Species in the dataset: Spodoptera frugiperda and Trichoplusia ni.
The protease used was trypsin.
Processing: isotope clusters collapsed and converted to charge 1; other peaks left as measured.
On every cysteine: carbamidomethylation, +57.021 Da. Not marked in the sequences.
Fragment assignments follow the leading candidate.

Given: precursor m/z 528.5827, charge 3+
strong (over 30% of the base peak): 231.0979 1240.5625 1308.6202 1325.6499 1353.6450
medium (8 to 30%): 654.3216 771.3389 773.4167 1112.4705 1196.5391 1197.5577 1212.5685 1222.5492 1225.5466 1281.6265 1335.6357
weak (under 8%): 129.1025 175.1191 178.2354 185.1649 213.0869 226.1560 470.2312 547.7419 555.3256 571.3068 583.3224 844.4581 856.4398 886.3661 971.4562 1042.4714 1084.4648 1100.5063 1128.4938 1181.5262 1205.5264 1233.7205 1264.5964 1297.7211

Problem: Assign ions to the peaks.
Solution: y_2 231.0979, a_11 1325.6499, b_10 1240.5625, b_11 1353.6450, b_10-H2O 1222.5492, b_11-H2O 1335.6357, a_10 1212.5685, b_6 771.3389, b_4 470.2312, b_2 226.1560, b_7 886.3661, y_2-H2O 213.0869, b_8 1042.4714

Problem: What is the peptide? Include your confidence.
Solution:
1. KPEDWDDRPTIPD: 99%

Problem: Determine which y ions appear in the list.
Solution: y2.